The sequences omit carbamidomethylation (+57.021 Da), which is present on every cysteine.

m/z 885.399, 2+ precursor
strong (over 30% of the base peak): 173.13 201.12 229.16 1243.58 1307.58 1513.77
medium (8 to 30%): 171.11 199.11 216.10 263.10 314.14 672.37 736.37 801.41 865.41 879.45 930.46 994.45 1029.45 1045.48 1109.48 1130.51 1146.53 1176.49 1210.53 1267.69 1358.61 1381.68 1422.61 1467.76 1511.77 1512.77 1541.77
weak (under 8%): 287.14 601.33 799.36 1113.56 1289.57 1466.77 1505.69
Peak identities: internal PT-28 (171.11) | a2 (173.13) | internal PT (199.11) | b2 (201.12) | internal FD (263.10) | internal DPT (314.14) | y5-64 (601.33) | y6-64 (672.37) | y6 (736.37) | y7-64 (801.41) | y7 (865.41) | y8-64 (930.46) | y8 (994.45) | y9-64 (1045.48) | y9 (1109.48) | y10-64 (1146.53) | y10 (1210.53) | y11-64 (1243.58) | y11-18 (1289.57) | y11 (1307.58) | y12-64 (1358.61) | y12 (1422.61) | y13-64 (1505.69)
Assignment: SIFDPTDEEARTEM(ox)L (0.99)
Mods: oxidation on M14
Theoretical neutral mass: 1768.7825 Da
Intensity explained: 61%
Cleavages seen: 8 of 14
Precursor neutral mass: 1768.783 Da
Specificity: one end was not made by the enzyme

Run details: Sampled organism(s): Caenorhabditis elegans. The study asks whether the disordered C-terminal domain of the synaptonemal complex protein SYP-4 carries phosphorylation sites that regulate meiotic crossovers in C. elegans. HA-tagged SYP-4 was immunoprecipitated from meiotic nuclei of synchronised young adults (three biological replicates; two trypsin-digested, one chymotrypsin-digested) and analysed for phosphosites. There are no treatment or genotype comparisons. Meiotic nuclei isolated from young adults; anti-HA immunoprecipitation of SYP-4::HA, SDS-PAGE, in-gel trypsin or chymotrypsin digestion; nanoLC C18 (HSS T3) coupled to Orbitrap Fusion Lumos, positive mode, data-dependent MS/MS; Mascot search with phospho (STY). Experimental condition: strain: syp-4::ha(ie29); gfp::cosa-1(meIs8); genotype: HA-tagged SYP-4, GFP-tagged COSA-1; material: meiotic nuclei from germline; time: young adult (48 hours after L1); medium: peptone-enriched nematode growth medium with E. coli OP50; treatment: bait: anti-HA antibody (SYP-4::HA); extract: anti-HA immunoprecipitation, in-gel digestion. Digested with chymotrypsin.